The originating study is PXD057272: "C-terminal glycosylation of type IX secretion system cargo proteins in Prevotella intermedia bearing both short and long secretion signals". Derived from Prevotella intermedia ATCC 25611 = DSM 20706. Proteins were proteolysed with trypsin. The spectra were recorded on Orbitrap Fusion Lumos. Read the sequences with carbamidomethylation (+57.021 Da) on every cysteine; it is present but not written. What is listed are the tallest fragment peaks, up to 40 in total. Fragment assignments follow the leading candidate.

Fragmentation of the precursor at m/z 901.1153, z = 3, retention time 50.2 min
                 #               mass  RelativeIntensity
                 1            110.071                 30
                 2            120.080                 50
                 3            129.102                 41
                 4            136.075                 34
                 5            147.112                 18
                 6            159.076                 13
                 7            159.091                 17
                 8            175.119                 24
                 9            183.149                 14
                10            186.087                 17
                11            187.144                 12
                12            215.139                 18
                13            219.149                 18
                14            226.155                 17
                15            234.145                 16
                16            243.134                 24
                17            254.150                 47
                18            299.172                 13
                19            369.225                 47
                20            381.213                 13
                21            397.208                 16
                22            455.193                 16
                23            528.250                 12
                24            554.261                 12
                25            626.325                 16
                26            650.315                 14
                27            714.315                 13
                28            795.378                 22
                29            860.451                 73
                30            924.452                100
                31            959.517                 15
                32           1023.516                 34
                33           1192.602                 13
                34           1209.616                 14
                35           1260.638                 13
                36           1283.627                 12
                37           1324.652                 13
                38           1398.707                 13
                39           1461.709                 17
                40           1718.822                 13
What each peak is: 147.112 [y1 +K] | 234.145 [y2 +S] | 381.213 [y3 +F] | 528.250 [y4 +M[+15.9949]] | 714.315 [y6 +AD] | 924.452 [y8 +PL] | 1023.516 [y9 +V] | 1209.616 [y11 +SV] | 1324.652 [y12 +D] | 1461.709 [y13 +H] | 1718.822 [y15 +WA] | 159.076 [b2 +GT] | 129.102 [y1-H2O] | 650.315 [y6-CH4SO] | 860.451 [y8-CH4SO] | 959.517 [y9-CH4SO] | 1192.602 [y11-NH3] | 254.150 [b3-H2O] | 186.087 [int(NA)] | 187.144 [int(TI-CO)] | 215.139 [int(TI)] | 243.134 [int(IE)] | 299.172 [int(ANL)] | 397.208 [int(PLAD)] | 110.071 [imm. H] | 120.080 [imm. F] | 159.091 [imm. W]
First choice: GTIENAANLVWAHDSVVPLADM[+15.9949]FSK - very strong, 99%
Mods: oxidation on M22
Precursor mass error: +0.9 ppm
Matched intensity: 72%
Backbone bonds with an ion: 12 of 24